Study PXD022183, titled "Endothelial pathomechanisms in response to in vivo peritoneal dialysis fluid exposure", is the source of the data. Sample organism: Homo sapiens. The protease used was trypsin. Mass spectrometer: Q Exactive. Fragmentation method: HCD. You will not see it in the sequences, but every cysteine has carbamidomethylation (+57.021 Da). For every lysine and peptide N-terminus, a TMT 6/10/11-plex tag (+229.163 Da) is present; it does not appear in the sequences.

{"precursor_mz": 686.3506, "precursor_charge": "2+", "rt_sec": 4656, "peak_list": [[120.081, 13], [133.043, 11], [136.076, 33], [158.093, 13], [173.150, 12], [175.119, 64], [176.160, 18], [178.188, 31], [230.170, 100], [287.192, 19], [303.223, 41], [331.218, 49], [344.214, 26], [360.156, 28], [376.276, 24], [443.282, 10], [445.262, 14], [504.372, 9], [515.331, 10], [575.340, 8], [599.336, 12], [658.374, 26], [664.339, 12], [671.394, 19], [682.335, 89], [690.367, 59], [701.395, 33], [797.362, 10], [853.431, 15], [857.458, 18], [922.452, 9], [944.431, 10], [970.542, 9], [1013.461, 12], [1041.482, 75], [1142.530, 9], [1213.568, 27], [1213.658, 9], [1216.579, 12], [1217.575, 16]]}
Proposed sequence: TPFDYCALR (prob. 99%)
Elemental formula: C59[13C]4H95N14[15N]O17S | Calculated mass: 1370.6856 Da | Mass error: +0.8 ppm | Matched intensity: 62% | Measured neutral mass: 1370.687 Da | Order not fixed by the main ion series: A7-L8
Identified fragments:
* 175.12 = y1
* 682.34 = y5
* 797.36 = y6
* 944.43 = y7
* 1041.48 = y8
* 331.22 = b1
* 575.34 = b3
* 690.37 = b4
* 853.43 = b5
* 1013.46 = b6
* 158.09 = y1-NH3
* 303.22 = a1
* 360.16 = int(PFD)
* 120.08 = immonium F
* 133.04 = immonium C(cam)
* 136.08 = immonium Y
* 230.17 = tag ion